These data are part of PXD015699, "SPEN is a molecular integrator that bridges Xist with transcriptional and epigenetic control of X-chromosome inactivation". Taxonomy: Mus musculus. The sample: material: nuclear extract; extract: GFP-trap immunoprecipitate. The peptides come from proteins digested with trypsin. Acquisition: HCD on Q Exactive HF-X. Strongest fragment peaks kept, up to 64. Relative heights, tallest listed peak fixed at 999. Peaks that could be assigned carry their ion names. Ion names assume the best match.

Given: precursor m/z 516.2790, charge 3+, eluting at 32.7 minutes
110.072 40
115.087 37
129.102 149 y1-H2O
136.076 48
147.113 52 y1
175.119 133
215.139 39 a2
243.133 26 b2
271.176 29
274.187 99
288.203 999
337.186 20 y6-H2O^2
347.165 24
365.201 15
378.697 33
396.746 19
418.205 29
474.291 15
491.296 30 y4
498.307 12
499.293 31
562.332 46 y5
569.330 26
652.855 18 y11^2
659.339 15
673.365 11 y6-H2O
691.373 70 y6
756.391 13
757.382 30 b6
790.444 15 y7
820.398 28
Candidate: LEKEAWVEATSRK
How sure: 0.99
Formula: C68H111N19O22
Theoretical neutral mass: 1545.8151 Da
Matched intensity: 24%
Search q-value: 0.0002
Protein match: DNA topoisomerase 3-beta-1 (Top3b, Q9Z321)
Position in protein: 279-291
Species: Mus musculus
Neutral mass: 1545.815 Da
Order taken from the database: L1-E2, K3-W6, T10-R12